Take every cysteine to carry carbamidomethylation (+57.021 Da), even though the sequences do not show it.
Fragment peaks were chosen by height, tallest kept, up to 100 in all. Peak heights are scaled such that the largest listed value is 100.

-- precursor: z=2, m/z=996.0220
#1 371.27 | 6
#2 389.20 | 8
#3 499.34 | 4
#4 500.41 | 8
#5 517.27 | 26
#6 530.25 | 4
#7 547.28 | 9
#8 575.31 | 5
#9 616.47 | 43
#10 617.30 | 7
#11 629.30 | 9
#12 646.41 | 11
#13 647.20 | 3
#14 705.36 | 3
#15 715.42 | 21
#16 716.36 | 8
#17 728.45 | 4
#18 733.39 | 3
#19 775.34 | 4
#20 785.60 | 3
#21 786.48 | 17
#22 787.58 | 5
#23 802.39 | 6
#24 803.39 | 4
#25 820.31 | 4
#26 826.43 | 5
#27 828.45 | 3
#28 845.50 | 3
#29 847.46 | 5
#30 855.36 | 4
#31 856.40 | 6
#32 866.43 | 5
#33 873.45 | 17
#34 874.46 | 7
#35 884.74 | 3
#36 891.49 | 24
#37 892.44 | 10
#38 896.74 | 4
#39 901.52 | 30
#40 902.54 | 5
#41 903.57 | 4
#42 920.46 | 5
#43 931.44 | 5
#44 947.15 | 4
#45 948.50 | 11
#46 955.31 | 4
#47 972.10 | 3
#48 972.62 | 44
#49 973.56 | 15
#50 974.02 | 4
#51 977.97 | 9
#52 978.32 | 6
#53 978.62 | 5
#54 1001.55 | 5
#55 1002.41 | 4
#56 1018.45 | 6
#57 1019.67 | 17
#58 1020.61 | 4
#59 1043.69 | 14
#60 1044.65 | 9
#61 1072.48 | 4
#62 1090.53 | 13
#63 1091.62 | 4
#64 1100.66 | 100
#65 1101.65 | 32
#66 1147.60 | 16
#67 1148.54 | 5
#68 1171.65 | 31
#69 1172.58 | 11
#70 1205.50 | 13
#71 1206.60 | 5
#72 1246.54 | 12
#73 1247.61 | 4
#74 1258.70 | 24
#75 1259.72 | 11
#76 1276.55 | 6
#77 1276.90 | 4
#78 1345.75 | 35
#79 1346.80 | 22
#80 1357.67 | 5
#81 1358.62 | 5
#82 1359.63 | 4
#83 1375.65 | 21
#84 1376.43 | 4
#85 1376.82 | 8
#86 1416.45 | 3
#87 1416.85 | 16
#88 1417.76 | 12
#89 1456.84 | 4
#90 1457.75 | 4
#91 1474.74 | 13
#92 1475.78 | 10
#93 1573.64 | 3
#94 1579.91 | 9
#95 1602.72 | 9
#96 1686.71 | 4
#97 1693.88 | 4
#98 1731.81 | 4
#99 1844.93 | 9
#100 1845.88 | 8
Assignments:
y(3)	389.20
y(4)	517.27
y(5)	616.47
y(7)	786.48
y(8)	901.52
y(9)	972.62
y(10)	1043.69
y(11)	1100.66
y(12)	1171.65
y(13)	1258.70
y(14)	1345.75
y(15)	1416.85
y(16)	1579.91
y(17)	1693.88
y(17)^2	847.46
b(5)	575.31
b(6)	646.41
b(7)	733.39
b(8)	820.31
b(9)	891.49
b(10)	948.50
b(11)	1019.67
b(12)	1090.53
b(13)	1205.50
b(14)	1276.55
b(15)	1375.65
b(16)	1474.74
b(17)	1602.72
b(18)	1731.81
b(19)	1844.93
y(3)-H2O	371.27
y(4)-H2O	499.34
b(6)-NH3	629.30
b(8)-H2O	802.39
b(9)-H2O	873.45
b(10)-NH3	931.44
b(11)-H2O	1001.55
b(12)-H2O	1072.48
b(15)-H2O	1357.67
b(15)-NH3	1358.62
b(16)-H2O	1456.84
a(5)	547.28
a(7)	705.36
y(6) or b(7)-H2O	715.42
y(5) isotope	617.30
y(7) isotope	787.58
b(9) isotope	892.44
y(8) isotope	902.54
y(9) isotope	973.56
b(11)-H2O isotope	1002.41
b(11) isotope	1020.61
y(10) isotope	1044.65
b(12) isotope	1091.62
y(11) isotope	1101.65
y(12) isotope	1172.58
b(13) isotope	1206.60
y(13) isotope	1259.72
y(14) isotope	1346.80
b(15)-NH3 isotope	1359.63
y(15) isotope	1417.76
b(16) isotope	1475.78
b(19) isotope	1845.88
Match: VVVNYASSAGAADAVVQEIK
Estimated confidence: near certain
Could also be: -
Mods: none; Precursor error: -3.9 ppm; Bonds covered: 17 of 19; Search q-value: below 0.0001; Taxon: Prymnesium parvum; Precursor neutral mass: 1990.029 Da

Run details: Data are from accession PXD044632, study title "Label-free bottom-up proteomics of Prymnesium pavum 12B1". Source species: Prymnesium parvum. Conditions of this sample: strain: 12B1; material: lyophilized cell pellet; extract: tryptic peptides (urea/SDS lysate). Protease used: trypsin. MS/MS on Orbitrap Fusion, fragmentation by CID. Fragment m/z values are accurate only to about 0.5.